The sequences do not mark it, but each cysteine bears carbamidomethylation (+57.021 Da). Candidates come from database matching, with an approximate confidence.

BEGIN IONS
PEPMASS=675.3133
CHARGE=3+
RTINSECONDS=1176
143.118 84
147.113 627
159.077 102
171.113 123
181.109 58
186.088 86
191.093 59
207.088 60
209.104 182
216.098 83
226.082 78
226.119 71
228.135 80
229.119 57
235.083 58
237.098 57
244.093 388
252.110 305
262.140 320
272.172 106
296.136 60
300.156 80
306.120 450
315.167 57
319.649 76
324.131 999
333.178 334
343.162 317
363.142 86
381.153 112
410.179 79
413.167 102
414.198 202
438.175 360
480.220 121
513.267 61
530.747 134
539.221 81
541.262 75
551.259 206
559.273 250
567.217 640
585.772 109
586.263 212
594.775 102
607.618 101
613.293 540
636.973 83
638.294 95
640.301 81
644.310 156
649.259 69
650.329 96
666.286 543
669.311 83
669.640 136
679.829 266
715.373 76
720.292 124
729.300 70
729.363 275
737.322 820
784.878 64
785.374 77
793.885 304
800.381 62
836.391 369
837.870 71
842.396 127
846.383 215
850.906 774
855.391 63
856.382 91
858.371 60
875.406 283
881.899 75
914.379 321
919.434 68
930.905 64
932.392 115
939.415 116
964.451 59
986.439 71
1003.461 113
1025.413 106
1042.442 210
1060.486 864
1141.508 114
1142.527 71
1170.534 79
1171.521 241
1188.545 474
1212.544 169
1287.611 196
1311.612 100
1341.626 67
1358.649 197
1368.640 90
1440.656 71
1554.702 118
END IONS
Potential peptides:
  DAHNEVAVQGQCRPEADK | high, 99%
Mods: only the fixed ones
Elemental formula: C81H130N28O31S
Mass error: +0.2 ppm
Explained intensity: 85%
From protein: Ubiquitin carboxyl-terminal hydrolase (UCHL1, A0A671YXK2)
Neutral mass: 2022.918 Da
Order not fixed by the main ion series: P14-E15
Explained peaks: 324.131 = b3, 1060.486 = y9, 737.322 = b7, 850.906 = y15++, 567.217 = b5, 147.113 = y1, 666.286 = b6, 613.293 = y16+++, 1188.545 = y10, 306.120 = b3-H2O, 244.093 = int(NE), 836.391 = b8, 438.175 = b4, 333.178 = y3, 262.140 = y2, 343.162 = int(NEV), 252.110 = int(HN), 793.885 = y14++, 875.406 = y7, 729.363 = y13++, 679.829 = y12++, 559.273 = y5, 1171.521 = y10-NH3, 846.383 = b15++, 586.263 = y10-NH3++, 414.198 = int(NEVA), 1358.649 = y12, 1287.611 = y11, 209.104 = int(AH), 644.310 = y11++, 669.640 = precursor-NH3+++, 530.747 = y9++, 842.396 = y15-NH3++, 720.292 = b7-NH3, 171.113 = int(VA), 480.220 = int(HNEV), 939.415 = b17++, 1003.461 = y8, 381.153 = int(HNE), 585.772 = y10-H2O++, 594.775 = y10++, 413.167 = int(PEAD), 159.077 = a2, 638.294 = a6, 186.088 = int(QG), 363.142 = int(HNE-H2O), 143.118 = int(VA-CO), 216.098 = int(NE-CO), 669.311 = precursor-H2O+++, 636.973 = y17+++, 539.221 = a5, 300.156 = int(EVA), 228.135 = int(VQ), 1170.534 = y10-H2O, 410.179 = a4, 226.082 = int(NE-H2O), 785.374 = y14-NH3++, 715.373 = y6, 541.262 = y5-H2O, 881.899 = b16++, 986.439 = y8-NH3, 837.870 = b15-NH3++, 649.259 = b6-NH3, 919.434 = y16++, 1341.626 = y12-NH3, 930.905 = b17-NH3++, 784.878 = y14-H2O++, 858.371 = y7-NH3, 296.136 = a3, 964.451 = b9, 181.109 = int(AH-CO), 315.167 = y3-H2O, 229.119 = int(EV)

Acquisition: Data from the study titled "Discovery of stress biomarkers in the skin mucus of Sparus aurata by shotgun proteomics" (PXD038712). Sample species: Sparus aurata. Skin mucus diluted, solubilised with DTT/EDTA buffer, cleaned up with a 2D clean-up kit, SP3 preparation, trypsin/LysC digestion; nanoLC C18 (50 cm) on Q Exactive, positive DDA top-10 HCD. Sample details: material: skin mucus; treatment: hypoxia. Proteolysis: trypsin. MS used: Q Exactive.